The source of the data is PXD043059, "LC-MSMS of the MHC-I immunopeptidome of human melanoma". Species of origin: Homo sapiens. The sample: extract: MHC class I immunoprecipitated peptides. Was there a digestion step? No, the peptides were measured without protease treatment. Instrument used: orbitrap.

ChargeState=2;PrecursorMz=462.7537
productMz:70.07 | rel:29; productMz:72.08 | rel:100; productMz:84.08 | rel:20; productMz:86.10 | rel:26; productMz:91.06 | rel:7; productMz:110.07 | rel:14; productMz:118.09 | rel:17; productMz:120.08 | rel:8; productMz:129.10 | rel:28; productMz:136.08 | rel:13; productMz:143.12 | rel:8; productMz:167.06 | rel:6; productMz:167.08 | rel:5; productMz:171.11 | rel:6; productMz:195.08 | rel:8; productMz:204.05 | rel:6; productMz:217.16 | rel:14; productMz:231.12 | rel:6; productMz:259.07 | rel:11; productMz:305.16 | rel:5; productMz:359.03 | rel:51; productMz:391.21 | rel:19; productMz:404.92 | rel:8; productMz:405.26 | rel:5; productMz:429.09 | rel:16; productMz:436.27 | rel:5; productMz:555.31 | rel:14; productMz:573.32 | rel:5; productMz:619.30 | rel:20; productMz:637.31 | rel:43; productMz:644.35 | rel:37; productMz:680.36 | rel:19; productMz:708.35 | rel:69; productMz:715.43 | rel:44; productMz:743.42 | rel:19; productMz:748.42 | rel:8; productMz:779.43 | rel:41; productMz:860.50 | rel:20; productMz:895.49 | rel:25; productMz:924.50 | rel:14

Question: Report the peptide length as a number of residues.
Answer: 8 residues.

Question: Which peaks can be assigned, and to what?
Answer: y1 = 118.09, y2 = 217.16, b2 = 259.07, b5 = 637.31, b6 = 708.35, b2-64 = 195.08, b5-18 = 619.30, b6-64 = 644.35, b7-64 = 743.42, a6 = 680.36, parent = 924.50, KHAV internal = 436.27, immonium V = 72.08, immonium K-17 = 84.08, immonium L/I = 86.10, immonium H = 110.07

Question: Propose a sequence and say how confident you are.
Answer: (-17.03)-QM(+15.99)LKHAVV (very high, 99%)

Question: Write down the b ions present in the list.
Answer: b2, b5 and b6.

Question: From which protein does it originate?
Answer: Catenin beta-1 (CTNNB1, P35222), residues 130 to 137.

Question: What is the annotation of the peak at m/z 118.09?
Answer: m/z 118.09 = y1; the last residue (V), charge 1+.

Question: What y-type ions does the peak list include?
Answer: y1 and y2.